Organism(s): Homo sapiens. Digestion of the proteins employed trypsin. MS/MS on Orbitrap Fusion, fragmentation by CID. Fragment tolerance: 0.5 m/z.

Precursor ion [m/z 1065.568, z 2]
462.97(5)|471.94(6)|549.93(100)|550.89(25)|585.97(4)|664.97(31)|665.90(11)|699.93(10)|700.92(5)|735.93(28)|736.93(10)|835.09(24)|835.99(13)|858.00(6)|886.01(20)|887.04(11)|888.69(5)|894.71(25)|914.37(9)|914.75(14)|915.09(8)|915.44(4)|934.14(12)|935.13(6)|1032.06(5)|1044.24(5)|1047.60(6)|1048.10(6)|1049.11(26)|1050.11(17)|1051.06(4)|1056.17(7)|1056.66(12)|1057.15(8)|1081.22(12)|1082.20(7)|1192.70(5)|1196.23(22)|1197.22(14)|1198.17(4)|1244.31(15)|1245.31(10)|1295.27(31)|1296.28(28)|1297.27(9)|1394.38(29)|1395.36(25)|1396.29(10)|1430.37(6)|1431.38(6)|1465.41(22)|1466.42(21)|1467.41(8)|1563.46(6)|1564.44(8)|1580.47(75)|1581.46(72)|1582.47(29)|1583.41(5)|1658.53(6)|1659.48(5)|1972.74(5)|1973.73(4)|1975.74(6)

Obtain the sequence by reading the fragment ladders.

The precursor appears at m/z 1065.568 with charge 2+; its neutral mass is 2129.121 Da.

Beginning at water plus a proton (19.018), read the y ions from the C-terminus:
y2 462.97: +443.95 = a mass that would fit K(+229.16) + S
y3 549.93: +86.96 = S
y4 664.97: +115.04 = D
y5 735.93: +70.96 = A
y6 835.09: +99.16 = V
y7 934.14: +99.05 = V
y8 1081.22: +147.08 = F
y9 1244.31: +163.09 = Y
y10 1430.37: +186.06 = W
y12 1658.53: +228.16 = a mass that would fit D + L/I, or E + V, or M + P, or N + N
Delta mass, final y ion to intact peptide (MH+): 471.60 = a mass that would fit E + L/I, or N + Q, after taking off the terminal +229.16

The b ions, taken from the N-terminus, build up from a proton (1.007):
b2 471.94: +470.93 = a mass that would fit E + L/I, or N + Q, after taking off the terminal +229.16
b3 585.97: +114.03 = N
b4 699.93: +113.96 = N
b5 886.01: +186.08 = W
b6 1049.11: +163.10 = Y
b7 1196.23: +147.12 = F
b8 1295.27: +99.04 = V
b9 1394.38: +99.11 = V
b10 1465.41: +71.03 = A
b11 1580.47: +115.06 = D
Whole peptide (MH+, less water) minus the last b ion: 531.65 = a gap, not read here

What the steps support is [470.93]NNWYFVVADS[443.95]; they leave the rest open.

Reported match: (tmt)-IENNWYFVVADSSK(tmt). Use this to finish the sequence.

470.93 = (tmt)-IE (calculated 471.290)
443.95 = SK(tmt) (calculated 444.290)
Total: 2129.120 Da calculated, 2129.121 Da from the precursor.

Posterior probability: 0.99
Peak identities: 462.97 = y2, 471.94 = b2, 549.93 = y3, 550.89 = y3 13C, 585.97 = b3, 664.97 = y4, 665.90 = y4 13C, 699.93 = b4, 700.92 = b4 13C, 735.93 = y5, 736.93 = y5 13C, 835.09 = y6, 835.99 = y6 13C, 858.00 = a5, 886.01 = b5, 887.04 = b5 13C, 934.14 = y7, 935.13 = y7 13C, 1032.06 = b6-17, 1049.11 = b6, 1050.11 = b6 13C, 1056.17 = parent-18(2+), 1081.22 = y8, 1082.20 = y8 13C, 1196.23 = b7, 1197.22 = b7 13C, 1244.31 = y9, 1245.31 = y9 13C, 1295.27 = b8, 1296.28 = b8 13C, 1394.38 = b9, 1395.36 = b9 13C, 1430.37 = y10, 1431.38 = y10 13C, 1465.41 = b10, 1466.42 = b10 13C, 1563.46 = b11-17, 1580.47 = b11, 1581.46 = b11 13C, 1658.53 = y12, 1659.48 = y12 13C